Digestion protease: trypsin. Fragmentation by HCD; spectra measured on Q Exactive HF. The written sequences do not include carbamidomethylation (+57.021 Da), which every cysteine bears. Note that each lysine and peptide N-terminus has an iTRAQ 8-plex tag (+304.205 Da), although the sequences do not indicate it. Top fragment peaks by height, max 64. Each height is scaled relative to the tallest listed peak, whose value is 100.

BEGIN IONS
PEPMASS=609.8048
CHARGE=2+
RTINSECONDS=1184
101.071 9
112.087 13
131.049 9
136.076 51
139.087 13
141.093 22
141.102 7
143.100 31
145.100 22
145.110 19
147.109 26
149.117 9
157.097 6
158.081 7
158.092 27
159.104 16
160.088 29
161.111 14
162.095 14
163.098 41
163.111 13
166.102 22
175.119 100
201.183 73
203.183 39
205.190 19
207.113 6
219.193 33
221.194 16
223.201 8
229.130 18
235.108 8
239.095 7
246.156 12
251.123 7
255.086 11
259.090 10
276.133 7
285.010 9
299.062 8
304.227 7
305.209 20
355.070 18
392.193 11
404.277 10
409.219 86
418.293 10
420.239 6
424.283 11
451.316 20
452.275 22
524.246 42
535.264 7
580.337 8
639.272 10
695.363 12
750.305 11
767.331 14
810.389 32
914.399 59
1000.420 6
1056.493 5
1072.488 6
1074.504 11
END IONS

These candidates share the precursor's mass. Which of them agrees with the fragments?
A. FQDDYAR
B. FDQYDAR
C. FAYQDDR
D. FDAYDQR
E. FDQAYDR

A fits best.

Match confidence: 99%
Peak annotations: 175.119: y1 | 409.219: y3 | 136.076: immonium Y | 524.246: y4 | 810.389: b4 | 158.092: y1-17 | 452.275: b1 | 229.130: y2-17 | 767.331: y6 | 112.087: immonium R-17 | 246.156: y2 | 695.363: b3 | 750.305: y6-17 | 424.283: a1 | 392.193: y3-17 | 639.272: y5 | 101.071: immonium Q | 580.337: b2